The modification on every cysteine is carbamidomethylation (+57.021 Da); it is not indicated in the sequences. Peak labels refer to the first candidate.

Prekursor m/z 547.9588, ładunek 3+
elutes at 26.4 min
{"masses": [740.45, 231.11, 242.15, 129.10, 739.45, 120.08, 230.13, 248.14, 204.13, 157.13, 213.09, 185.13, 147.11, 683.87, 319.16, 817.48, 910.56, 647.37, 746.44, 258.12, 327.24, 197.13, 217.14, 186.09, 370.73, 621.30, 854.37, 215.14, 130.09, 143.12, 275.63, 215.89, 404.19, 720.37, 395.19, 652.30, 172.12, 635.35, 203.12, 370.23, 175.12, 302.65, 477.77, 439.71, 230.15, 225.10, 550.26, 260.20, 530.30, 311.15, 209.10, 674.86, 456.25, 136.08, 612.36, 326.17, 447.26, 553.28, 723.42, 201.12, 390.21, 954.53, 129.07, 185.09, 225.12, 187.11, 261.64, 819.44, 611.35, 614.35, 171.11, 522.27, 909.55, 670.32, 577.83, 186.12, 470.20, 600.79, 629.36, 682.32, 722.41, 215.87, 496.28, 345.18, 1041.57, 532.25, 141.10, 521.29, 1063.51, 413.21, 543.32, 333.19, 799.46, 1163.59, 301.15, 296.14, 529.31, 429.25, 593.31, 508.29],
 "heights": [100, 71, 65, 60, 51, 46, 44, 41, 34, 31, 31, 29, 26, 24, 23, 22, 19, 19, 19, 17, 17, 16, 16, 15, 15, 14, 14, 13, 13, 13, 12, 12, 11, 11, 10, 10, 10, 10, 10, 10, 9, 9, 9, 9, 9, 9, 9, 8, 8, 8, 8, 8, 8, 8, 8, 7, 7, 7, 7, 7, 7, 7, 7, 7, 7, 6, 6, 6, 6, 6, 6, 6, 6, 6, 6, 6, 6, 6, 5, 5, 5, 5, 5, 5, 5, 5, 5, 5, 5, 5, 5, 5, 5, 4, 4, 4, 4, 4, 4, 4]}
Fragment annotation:
* 147.11 = y1 +K
* 204.13 = y2 +G
* 319.16 = y3 +D
* 447.26 = y4 +K
* 647.37 = y6 +VT
* 746.44 = y7 +V
* 817.48 = y8 +A
* 954.53 = y9 +H
* 477.77 = y9^2
* 1041.57 = y10 +S
* 521.29 = y10^2
* 577.83 = y11^2 +L
* 635.35 = y12^2 +D
* 683.87 = y13^2 +P
* 456.25 = y13^3
* 129.10 = y1-18
* 130.09 = y1-17
* 186.12 = y2-18
* 187.11 = y2-17
* 301.15 = y3-18
* 429.25 = y4-18
* 530.30 = y5-18
* 629.36 = y6-18
* 799.46 = y8-18
* 674.86 = y13-18^2
* 258.12 = b2-18
* 470.20 = b4-18
* 670.32 = b6-18
* 404.19 = b7-18^2
* 439.71 = b8-18^2
* 248.14 = a2
* 296.14 = SHA internal
* 326.17 = PDL internal
* 345.18 = TKD internal
* 413.21 = PDLS internal
* 550.26 = PDLSH internal
* 621.30 = PDLSHA internal
* 120.08 = F immonium
Best match: QFPDLSHAVVTKDGK (prob. 99%)
PTMs: none
Monoisotopic mass: 1640.8522 Da
Protein: Malate dehydrogenase, cytoplasmic (EmuJ_000417100, A0A068Y451)
Protein positions: 191-205
Likely co-fragmented peptide: ALGLPIERPK, charge 2, m/z 547.34; its peaks: b2 185.13, b3 242.15, y4 529.31, y6 739.45, y8 909.55

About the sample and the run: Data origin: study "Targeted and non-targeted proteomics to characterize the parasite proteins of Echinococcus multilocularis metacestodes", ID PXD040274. Origin (species): Echinococcus multilocularis. Sample details: material: metacestode vesicle tissue; method: nanoLC C18, Q Exactive, data-dependent label-free. Proteins were digested with trypsin. Fragmentation mode: HCD.